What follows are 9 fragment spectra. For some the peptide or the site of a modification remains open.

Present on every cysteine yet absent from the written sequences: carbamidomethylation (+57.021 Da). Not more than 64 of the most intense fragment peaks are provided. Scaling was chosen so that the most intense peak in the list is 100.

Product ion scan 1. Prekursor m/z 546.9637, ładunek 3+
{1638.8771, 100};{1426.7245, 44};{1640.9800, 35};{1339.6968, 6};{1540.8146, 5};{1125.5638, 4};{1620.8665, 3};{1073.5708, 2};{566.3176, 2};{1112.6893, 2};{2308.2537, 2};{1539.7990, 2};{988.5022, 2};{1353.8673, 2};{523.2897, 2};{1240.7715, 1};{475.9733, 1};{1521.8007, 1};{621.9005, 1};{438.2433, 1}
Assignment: VISK[hydroxyisobutyryl]HDLGHFMLR
Probability: 90%
Formula: C74H119N21O19S | Precursor error: -1.2 ppm | Protein match: Flavin reductase (NADPH) (Blvrb, Q923D2) | Neutral mass: 1637.869 Da | Order not fixed by the main ion series: D6-H9, F10-R13
Identified fragments: 1638.8771 -> precursor, 1426.7245 -> y11, 1339.6968 -> y10, 1125.5638 -> y9, 1073.5708 -> b9, 566.3176 -> y4, 1539.7990 -> y12, 988.5022 -> y8, 1521.8007 -> y12-H2O

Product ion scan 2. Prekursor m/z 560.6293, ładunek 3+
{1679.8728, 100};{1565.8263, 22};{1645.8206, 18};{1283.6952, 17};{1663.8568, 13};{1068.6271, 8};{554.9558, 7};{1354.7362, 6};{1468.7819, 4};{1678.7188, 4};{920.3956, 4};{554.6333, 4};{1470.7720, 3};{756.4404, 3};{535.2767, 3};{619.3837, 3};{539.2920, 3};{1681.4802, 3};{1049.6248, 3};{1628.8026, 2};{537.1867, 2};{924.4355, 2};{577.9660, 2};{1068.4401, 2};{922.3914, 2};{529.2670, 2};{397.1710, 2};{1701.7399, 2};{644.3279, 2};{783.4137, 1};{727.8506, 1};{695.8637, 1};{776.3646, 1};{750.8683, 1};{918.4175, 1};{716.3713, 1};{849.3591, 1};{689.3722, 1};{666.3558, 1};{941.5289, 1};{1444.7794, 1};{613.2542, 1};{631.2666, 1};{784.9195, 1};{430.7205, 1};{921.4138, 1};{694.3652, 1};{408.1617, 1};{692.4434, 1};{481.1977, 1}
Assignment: NPNASEPK[hydroxyisobutyryl]HLLVM[Oxidation]K
Probability: 85%
Formula: C73H122N20O23S | Precursor error: -3.1 ppm | Protein match: Sodium/potassium-transporting ATPase subunit alpha-1 (Atp1a1, Q8VDN2) | Neutral mass: 1678.866 Da | Order not fixed by the main ion series: S5-E6, P7-K8, V12-K14
Identified fragments: 1679.8728 -> precursor, 1565.8263 -> y13, 1283.6952 -> y10, 554.9558 -> precursor-NH3+++, 1354.7362 -> y11, 1468.7819 -> y12, 756.4404 -> y6, 619.3837 -> y5, 539.2920 -> precursor-CH4SO+++, 924.4355 -> b8, 644.3279 -> b11++, 783.4137 -> y13++, 613.2542 -> b6, 692.4434 -> y6-CH4SO

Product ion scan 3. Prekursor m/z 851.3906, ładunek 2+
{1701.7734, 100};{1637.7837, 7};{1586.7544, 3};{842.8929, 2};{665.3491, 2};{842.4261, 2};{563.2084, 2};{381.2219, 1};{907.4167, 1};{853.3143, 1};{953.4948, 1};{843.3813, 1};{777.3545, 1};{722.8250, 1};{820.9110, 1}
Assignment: DTQAM[Oxidation]K[hydroxyisobutyryl]EMHFHPK
Probability: 40%
Neutral mass: 1700.767 Da
Identified fragments: 1701.7734 -> precursor, 1586.7544 -> y12, 842.8929 -> precursor-NH3++, 665.3491 -> y5, 563.2084 -> b5, 381.2219 -> y3, 907.4167 -> y7-H2O, 777.3545 -> b6

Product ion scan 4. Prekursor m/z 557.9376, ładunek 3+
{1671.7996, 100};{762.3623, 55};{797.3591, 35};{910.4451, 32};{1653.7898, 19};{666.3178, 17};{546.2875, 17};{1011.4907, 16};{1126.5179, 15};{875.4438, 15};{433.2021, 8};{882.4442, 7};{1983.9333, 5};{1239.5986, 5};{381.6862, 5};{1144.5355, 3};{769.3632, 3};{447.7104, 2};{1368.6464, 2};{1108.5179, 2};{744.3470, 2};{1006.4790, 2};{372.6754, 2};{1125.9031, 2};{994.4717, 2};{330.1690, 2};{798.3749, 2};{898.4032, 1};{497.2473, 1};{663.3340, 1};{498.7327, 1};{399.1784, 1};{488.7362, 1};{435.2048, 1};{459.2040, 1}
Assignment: NK[hydroxyisobutyryl]HEAMITDLEER
Probability: 90%
Formula: C69H114N20O26S | Precursor error: -1.4 ppm | Protein match: Myosin-9 (Myh9, Q8VDD5) | Neutral mass: 1670.791 Da | Order not fixed by the main ion series: N1-A5, E12-R13
Identified fragments: 1671.7996 -> precursor, 762.3623 -> y6, 797.3591 -> b6, 910.4451 -> b7, 666.3178 -> b5, 546.2875 -> y4, 1011.4907 -> b8, 1126.5179 -> b9, 875.4438 -> y7, 433.2021 -> y3, 882.4442 -> a7, 1239.5986 -> b10, 381.6862 -> y6++, 769.3632 -> a6, 1368.6464 -> b11, 1108.5179 -> b9-H2O, 744.3470 -> y6-H2O, 1006.4790 -> y8, 372.6754 -> y6-H2O++, 994.4717 -> b8-NH3, 497.2473 -> b8-H2O++, 399.1784 -> b6++, 459.2040 -> int TDLE

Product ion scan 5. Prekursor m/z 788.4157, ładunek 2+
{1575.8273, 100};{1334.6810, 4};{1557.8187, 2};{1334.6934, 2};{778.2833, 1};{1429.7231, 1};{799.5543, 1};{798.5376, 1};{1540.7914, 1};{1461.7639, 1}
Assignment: LQTCCDKPLLK[Lactyl]K
Probability: 30%
Runners-up: LQTCCDK[Lactyl]PLLKK - 10%
Positional isomers that this scan does not fully resolve.
Neutral mass: 1574.817 Da
Identified fragments (first sequence): 1575.8273 -> precursor, 1334.6810 -> y10, 778.2833 -> b6, 1429.7231 -> b11, 798.5376 -> y6

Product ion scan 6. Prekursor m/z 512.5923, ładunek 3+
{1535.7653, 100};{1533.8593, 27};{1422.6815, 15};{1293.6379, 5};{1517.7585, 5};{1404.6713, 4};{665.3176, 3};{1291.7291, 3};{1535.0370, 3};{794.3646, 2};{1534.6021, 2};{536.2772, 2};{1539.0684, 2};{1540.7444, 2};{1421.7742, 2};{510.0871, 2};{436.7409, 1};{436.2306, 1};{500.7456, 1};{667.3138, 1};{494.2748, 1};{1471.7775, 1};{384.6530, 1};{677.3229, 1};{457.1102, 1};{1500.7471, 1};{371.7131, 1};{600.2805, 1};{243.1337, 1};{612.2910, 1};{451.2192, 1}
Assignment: IEREK[hydroxyisobutyryl]EELM[Oxidation]EK
Probability: 85%
Formula: C64H110N16O25S | Precursor error: +0.1 ppm | Protein match: Moesin (Msn, P26041) | Neutral mass: 1534.755 Da | Order not fixed by the main ion series: R3-K5, L8-K11
Identified fragments: 1535.7653 -> precursor, 1422.6815 -> y10, 1293.6379 -> y9, 1404.6713 -> y10-H2O, 665.3176 -> y5, 794.3646 -> y6, 536.2772 -> y4, 436.2306 -> b6++, 500.7456 -> b7++, 371.7131 -> b5++, 243.1337 -> b2

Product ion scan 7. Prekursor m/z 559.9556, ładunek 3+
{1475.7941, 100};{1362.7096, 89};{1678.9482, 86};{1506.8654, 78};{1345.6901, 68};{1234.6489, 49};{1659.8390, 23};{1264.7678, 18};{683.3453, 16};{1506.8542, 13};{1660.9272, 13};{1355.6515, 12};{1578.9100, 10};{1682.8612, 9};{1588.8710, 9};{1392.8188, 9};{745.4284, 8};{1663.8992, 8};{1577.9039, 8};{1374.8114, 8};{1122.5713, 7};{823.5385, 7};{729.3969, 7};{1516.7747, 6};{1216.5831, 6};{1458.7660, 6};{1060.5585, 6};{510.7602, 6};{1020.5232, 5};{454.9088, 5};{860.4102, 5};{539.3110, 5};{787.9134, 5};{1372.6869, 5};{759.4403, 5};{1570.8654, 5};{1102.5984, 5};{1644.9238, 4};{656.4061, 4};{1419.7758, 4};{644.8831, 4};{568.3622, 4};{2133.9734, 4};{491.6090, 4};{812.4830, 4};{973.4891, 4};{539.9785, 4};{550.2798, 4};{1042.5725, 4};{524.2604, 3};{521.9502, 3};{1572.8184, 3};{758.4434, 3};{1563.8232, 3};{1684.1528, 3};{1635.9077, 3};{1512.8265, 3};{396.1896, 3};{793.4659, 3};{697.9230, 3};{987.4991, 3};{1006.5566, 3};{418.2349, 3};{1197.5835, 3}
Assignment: no reliable match
Neutral mass: 1676.845 Da

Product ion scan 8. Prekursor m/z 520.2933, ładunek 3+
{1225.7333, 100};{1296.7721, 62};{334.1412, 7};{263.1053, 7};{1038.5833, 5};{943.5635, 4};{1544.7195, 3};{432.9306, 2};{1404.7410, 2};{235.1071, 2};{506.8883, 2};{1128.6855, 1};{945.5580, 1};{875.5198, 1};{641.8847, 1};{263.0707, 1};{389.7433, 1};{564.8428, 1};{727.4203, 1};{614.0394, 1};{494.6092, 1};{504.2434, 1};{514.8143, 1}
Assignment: DFAPGKPLK[hydroxyisobutyryl]CVIK
Probability: 35%
Neutral mass: 1557.858 Da
Identified fragments: 1225.7333 -> y10, 1296.7721 -> y11, 334.1412 -> b3, 263.1053 -> b2, 943.5635 -> y7, 432.9306 -> y11+++, 235.1071 -> a2, 1128.6855 -> y9, 564.8428 -> y9++

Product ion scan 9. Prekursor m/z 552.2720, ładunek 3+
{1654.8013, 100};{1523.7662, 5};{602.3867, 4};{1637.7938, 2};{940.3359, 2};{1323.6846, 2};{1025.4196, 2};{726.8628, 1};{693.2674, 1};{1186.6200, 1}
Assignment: MAEHSHCSLGIK[hydroxyisobutyryl]AK
Probability: 35%
Neutral mass: 1653.794 Da
Identified fragments: 1654.8013 -> precursor, 1523.7662 -> y13, 602.3867 -> y5, 940.3359 -> b8, 1323.6846 -> y11, 726.8628 -> y12++, 693.2674 -> b6, 1186.6200 -> y10

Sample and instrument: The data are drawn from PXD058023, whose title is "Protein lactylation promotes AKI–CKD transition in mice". Organism(s): Mus musculus. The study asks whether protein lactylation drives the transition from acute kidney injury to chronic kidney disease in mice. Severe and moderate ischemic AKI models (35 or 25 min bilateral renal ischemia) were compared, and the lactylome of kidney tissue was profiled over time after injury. Proteins were digested with trypsin. For these measurements the instrument was timsTOF Pro. Processing: isotope clusters collapsed and converted to charge 1; other peaks left as measured.